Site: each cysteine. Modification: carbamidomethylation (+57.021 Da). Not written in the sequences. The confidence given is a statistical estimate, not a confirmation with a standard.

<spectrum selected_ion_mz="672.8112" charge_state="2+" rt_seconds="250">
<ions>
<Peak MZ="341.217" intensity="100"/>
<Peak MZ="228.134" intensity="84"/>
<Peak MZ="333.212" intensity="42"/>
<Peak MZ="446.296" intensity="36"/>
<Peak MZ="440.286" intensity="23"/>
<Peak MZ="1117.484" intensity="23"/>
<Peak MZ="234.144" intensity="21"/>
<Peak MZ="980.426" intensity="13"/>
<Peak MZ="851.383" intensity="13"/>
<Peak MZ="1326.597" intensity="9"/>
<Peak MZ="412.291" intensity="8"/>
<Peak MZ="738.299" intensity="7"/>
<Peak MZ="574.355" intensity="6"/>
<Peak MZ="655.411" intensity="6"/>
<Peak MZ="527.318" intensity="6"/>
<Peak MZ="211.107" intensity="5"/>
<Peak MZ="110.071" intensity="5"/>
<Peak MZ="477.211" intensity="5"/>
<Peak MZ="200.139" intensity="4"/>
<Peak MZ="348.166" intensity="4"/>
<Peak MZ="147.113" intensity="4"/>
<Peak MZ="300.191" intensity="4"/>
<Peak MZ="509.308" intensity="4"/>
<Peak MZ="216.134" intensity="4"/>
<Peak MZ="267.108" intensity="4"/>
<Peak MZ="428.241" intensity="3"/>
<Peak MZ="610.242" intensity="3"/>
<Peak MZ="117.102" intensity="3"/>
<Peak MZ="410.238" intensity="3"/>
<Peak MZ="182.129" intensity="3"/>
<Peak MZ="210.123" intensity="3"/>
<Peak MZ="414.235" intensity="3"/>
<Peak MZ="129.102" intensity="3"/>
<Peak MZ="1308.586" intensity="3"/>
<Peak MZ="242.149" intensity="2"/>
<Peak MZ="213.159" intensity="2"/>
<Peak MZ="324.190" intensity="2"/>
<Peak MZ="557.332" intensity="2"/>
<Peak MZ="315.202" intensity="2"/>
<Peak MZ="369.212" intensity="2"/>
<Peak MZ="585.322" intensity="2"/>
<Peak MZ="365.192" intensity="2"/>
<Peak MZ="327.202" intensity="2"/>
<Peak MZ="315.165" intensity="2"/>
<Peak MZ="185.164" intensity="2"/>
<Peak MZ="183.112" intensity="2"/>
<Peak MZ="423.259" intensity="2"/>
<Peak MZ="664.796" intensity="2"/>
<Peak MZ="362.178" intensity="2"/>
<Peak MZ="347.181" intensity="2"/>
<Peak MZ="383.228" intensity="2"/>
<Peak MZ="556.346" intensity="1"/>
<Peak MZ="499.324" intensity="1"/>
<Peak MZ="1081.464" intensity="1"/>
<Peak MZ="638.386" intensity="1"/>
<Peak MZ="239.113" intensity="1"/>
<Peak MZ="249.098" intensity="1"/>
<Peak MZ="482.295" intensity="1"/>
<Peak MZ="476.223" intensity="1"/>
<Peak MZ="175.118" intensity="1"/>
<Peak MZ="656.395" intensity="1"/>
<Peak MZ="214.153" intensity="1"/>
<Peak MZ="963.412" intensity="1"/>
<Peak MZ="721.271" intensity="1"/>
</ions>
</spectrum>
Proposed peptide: QVHEIQSCMGR
How sure: 99%
Modifications: only the fixed ones
Molecular formula: C53H89N19O18S2
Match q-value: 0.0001
Explained peaks: 228.134 (b2), 1117.484 (y9), 980.426 (y8), 851.383 (y7), 738.299 (y6), 211.107 (b2-NH3), 110.071 (imm H), 477.211 (b4-NH3), 200.139 (a2), 348.166 (b3-NH3), 610.242 (y5), 210.123 (b2-H2O), 365.192 (b3), 347.181 (b3-H2O), 476.223 (b4-H2O), 175.118 (y1), 721.271 (y6-NH3)

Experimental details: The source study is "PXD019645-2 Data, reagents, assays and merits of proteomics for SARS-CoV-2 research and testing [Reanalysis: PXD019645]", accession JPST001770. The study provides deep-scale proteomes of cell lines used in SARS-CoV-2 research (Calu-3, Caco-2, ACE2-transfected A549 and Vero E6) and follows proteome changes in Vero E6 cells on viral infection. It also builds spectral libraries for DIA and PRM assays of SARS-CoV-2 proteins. Cleaved with trypsin. MS used: Orbitrap Fusion Lumos.